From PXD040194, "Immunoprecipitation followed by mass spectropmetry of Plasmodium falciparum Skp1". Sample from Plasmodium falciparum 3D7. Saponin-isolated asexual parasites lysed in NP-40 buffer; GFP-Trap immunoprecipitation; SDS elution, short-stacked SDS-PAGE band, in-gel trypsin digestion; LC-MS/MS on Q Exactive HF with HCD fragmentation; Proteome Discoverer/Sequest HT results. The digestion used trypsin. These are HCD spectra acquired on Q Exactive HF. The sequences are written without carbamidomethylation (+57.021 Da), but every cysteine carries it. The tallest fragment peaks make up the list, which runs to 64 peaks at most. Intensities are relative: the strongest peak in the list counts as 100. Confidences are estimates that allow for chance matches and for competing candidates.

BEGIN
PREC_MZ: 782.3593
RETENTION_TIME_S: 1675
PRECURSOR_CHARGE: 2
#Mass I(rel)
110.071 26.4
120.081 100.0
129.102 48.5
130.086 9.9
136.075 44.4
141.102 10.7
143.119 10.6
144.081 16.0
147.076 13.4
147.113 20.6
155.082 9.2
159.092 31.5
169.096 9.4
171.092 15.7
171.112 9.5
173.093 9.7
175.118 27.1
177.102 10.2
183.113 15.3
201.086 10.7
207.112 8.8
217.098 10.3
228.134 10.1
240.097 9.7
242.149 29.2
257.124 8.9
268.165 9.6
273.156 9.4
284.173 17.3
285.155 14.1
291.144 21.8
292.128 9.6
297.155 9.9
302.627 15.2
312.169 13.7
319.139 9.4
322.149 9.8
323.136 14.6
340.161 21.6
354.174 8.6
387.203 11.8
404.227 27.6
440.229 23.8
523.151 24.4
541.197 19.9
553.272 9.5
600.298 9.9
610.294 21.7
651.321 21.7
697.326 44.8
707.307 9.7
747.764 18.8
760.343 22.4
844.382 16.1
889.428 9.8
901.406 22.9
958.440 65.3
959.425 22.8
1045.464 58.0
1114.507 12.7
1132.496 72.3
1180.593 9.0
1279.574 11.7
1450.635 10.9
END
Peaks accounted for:
* 175.118 = y1
* 553.272 = y5
* 610.294 = y6
* 697.326 = y7
* 844.382 = y8
* 901.406 = y9
* 958.440 = y10
* 1045.464 = y11
* 1132.496 = y12
* 1279.574 = y13
* 1450.635 = y16
* 171.112 = b2
* 228.134 = b3
* 285.155 = b4
* 1114.507 = y12-H2O
* 143.119 = a2
* 292.128 = int. GFS
* 319.139 = int. GGGF
* 120.081 = imm F
Putative IDs:
  LGGGFSSGGFSGGSFSR: almost certain
Chemical formula: C68H98N20O23; Precursor error: -4.7 ppm; Intensity explained: 42%; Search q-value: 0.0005; Stretches of unproven order: G13-S16